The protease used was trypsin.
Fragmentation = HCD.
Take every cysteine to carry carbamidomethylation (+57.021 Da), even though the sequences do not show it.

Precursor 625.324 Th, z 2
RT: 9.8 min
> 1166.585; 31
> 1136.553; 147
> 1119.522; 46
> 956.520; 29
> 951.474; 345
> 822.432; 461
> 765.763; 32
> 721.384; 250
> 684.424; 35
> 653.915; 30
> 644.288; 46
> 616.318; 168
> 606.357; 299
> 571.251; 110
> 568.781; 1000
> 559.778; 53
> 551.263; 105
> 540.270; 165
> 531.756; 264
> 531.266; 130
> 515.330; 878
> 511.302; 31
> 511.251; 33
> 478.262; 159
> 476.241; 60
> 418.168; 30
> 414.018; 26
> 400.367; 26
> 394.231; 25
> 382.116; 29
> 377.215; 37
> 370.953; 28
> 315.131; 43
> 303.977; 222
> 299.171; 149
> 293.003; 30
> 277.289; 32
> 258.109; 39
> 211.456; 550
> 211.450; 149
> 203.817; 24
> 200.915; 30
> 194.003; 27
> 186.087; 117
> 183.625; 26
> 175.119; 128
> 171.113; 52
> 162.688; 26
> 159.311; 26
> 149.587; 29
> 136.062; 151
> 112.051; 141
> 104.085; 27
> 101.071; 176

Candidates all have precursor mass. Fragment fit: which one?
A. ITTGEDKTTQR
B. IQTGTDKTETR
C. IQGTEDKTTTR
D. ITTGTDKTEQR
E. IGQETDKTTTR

Option E, IGQETDKTTTR. Count the b and y ions that match: 3 for A, 3 for B, 11 for C, 3 for D and 14 for E.

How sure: 99%
Matched peaks: y10^2 (568.781), y7 (822.432), y8 (951.474), y5 (606.357), y9-17^2 (531.756), y6 (721.384), imm. Q (101.071), prec-18^2 (616.318), y9^2 (540.270), y4 (478.262), b3 (299.171), y10 (1136.553), y9-18^2 (531.266), y1 (175.119), internal GQ (186.087), y8^2 (476.241), y10-18^2 (559.778), b2 (171.113), y10-17 (1119.522), b6 (644.288), internal GQE (315.131), internal QE (258.109), y3 (377.215), b5-18 (511.251)